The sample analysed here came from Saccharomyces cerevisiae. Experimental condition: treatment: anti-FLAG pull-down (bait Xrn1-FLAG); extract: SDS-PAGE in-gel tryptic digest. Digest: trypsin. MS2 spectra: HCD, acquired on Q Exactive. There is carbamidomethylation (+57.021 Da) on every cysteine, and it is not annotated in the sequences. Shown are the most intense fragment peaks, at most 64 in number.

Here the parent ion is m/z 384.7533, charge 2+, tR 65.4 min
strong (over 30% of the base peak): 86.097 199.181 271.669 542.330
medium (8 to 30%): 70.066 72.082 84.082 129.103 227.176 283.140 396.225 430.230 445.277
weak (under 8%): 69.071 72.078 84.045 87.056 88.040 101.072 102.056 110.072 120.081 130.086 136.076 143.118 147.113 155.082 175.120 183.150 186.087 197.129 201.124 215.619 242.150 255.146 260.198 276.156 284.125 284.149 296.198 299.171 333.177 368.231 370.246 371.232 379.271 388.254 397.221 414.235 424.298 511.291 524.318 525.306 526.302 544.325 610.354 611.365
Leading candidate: LIPGQIK (95%)
Theoretical neutral mass: 767.4905 Da
Precursor error: +2.0 ppm
Cleavages seen: 5 of 6
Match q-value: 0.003
Protein: Glutamine--fructose-6-phosphate aminotransferase [isomerizing] (GFA1, P14742)
Neutral mass: 767.492 Da
Residues whose order the peaks leave open: none
Peaks accounted for:
86.10  Imm-L/I
199.18  a2
542.33  y5
271.67  y5++
283.14  internal PGQ
70.07  Imm-P
227.18  b2
129.10  y1-H2O
396.23  internal IPGQ
445.28  y4
84.08  Imm-K-NH3
147.11  y1
130.09  y1-NH3
101.07  Imm-Q
155.08  internal PG
260.20  y2
242.15  internal QI
388.25  y3
525.31  y5-NH3
370.25  y3-H2O
186.09  internal GQ
299.17  internal GQI
371.23  y3-NH3
84.05  Imm-Q-NH3